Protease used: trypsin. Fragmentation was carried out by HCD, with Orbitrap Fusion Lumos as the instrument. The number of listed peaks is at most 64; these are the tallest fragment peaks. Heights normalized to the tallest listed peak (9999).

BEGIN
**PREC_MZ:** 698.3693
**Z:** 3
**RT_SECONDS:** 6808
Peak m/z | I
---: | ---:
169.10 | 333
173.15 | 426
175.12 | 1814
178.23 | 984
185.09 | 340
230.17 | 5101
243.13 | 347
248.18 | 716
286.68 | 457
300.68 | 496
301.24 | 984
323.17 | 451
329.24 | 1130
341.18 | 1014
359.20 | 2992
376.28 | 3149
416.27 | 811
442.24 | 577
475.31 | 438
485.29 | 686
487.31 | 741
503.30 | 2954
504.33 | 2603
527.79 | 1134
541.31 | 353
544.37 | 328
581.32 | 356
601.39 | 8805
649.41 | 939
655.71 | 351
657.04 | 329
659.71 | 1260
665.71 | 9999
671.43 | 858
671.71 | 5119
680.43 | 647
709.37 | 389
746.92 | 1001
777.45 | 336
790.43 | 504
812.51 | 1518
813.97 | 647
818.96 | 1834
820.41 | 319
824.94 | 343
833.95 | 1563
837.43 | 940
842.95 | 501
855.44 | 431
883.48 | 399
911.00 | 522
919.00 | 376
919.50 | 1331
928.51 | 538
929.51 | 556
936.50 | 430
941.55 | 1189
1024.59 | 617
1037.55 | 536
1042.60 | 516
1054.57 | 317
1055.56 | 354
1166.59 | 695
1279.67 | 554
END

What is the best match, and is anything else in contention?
{"[TMT6plex]-VSSPVLETVQQRT[Phospho]PSR": "near certain, 98%"}

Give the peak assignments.
665.71 is prec-H3PO4 3+, 230.17 is cleaved tag, 359.20 is y_3, 503.30 is b_3, 818.96 is b_13-H3PO4 2+, 175.12 is y_1, 833.95 is y_15-H3PO4 2+, 812.51 is b_6, 941.55 is b_7, 527.79 is y_9-H3PO4 2+, 329.24 is b_1, 746.92 is y_13-H3PO4 2+, 301.24 is a_1, 416.27 is b_2, 485.29 is b_3-H2O, 1024.59 is b_8-H2O, 442.24 is y_4-H3PO4, 1042.60 is b_8, 790.43 is y_14-H3PO4 2+, 475.31 is a_3, 243.13 is internal-LE, 185.09 is internal-SP, 777.45 is b_12 2+, 1054.57 is y_9-H3PO4